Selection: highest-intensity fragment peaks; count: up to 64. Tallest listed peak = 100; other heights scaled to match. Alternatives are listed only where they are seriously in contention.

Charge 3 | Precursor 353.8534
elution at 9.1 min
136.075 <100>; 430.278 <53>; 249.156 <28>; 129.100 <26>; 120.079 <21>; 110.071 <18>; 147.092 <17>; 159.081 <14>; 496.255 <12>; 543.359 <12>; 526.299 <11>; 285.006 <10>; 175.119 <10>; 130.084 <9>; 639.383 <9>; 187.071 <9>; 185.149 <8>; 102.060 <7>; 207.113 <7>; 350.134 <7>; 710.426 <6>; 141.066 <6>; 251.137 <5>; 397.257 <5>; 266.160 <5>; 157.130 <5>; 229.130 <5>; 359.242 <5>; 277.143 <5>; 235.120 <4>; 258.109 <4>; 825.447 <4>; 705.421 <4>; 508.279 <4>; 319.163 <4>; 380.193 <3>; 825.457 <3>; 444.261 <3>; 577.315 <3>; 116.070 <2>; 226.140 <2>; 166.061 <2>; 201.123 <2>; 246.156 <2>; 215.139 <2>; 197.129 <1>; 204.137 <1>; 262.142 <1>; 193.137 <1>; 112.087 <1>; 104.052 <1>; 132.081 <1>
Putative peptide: YADALEIHK
P(correct): 0.99
Monoisotopic mass: 1058.5397 Da | Matched intensity: 37% | Bonds covered: 5 of 8
Matched peaks: y3 (397.257), y4 (526.299), y5 (639.383), y6 (710.426), y7 (825.447), b3 (350.134), y2-H2O (266.160), a2 (207.113), internal ADA (258.109), internal EIH (380.193), H immonium (110.071), Y immonium (136.075)

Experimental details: Enzyme used for proteolysis: trypsin.